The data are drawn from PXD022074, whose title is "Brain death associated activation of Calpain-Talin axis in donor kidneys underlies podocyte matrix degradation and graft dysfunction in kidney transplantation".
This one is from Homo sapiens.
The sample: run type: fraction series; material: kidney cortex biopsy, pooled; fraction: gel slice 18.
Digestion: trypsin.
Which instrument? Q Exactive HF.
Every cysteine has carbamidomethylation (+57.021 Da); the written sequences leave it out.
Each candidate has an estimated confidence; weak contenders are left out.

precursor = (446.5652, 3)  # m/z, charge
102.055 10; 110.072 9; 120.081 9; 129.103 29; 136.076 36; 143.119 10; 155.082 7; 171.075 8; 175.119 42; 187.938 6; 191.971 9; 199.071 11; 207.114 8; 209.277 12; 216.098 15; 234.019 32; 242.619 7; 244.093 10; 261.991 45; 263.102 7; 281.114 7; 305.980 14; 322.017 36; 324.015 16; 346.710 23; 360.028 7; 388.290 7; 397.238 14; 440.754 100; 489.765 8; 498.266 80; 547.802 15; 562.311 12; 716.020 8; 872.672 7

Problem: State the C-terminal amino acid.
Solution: The residue is arginine (R).

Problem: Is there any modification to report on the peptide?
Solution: Modifications to report: none.

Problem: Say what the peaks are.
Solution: 175.119 y1, 346.710 y5²⁺, 397.238 y6²⁺, 440.754 y7²⁺, 498.266 y8²⁺, 547.802 y9²⁺, 244.093 b2, 562.311 y4-NH3, 216.098 a2, 102.055 immonium E, 120.081 immonium F

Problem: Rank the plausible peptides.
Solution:
1) NEVDSTLTFRR | 99%

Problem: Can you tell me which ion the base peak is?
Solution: Assignment for m/z 440.754: y7²⁺, i.e. the last 7 residues (STLTFRR), charge 2+.